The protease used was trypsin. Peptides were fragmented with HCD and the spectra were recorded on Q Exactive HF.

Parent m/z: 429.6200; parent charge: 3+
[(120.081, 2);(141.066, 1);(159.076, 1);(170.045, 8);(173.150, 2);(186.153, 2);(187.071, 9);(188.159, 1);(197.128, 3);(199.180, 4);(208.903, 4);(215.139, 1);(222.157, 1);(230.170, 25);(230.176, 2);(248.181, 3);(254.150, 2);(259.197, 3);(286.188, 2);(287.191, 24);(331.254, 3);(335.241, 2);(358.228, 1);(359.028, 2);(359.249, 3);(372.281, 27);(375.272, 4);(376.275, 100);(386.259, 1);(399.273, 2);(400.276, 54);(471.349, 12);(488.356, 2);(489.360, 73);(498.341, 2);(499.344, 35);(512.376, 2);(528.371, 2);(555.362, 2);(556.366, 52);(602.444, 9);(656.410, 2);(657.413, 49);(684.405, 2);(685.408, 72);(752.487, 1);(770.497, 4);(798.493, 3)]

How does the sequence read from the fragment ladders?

The precursor at m/z 429.6200, charge 3+, has a neutral mass of 1285.838 Da.

y fragments, read from the C-terminus, starting with one water and one proton (19.018):
y1 376.275: +357.257 = K(+229.16)
y2 489.360: +113.085 = L/I
y3 602.444: +113.084 = L/I
Final y -> MH+: 684.40 = an unresolved gap

b series, N-terminal residue first, counted from a proton (1.007):
b1 287.191: +286.184 = G with the terminal +229.16
b2 400.276: +113.085 = L/I
b3 499.344: +99.068 = V
b4 556.366: +57.022 = G
b5 685.408: +129.042 = E
b6 798.493: +113.085 = L/I
The last b ion falls 470.34 short of MH+ minus water, which corresponds to a gap (could be K(+229.16) + L/I, in either order)

The matching peptide is [TMT6plex]-GLVGEIIK[TMT6plex]; 1285.838 Da is its calculated mass. The mass differences alone cannot distinguish L from I.

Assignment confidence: firm
Annotated peaks: 376.275 [y1], 489.360 [y2], 602.444 [y3], 287.191 [b1], 400.276 [b2], 499.344 [b3], 556.366 [b4], 685.408 [b5], 798.493 [b6], 359.249 [y1-17], 770.497 [y5-18], 259.197 [a1], 372.281 [a2], 471.349 [a3], 528.371 [a4], 657.413 [a5], 159.076 [int. GE-28], 187.071 [int. GE], 230.170 [cleaved tag]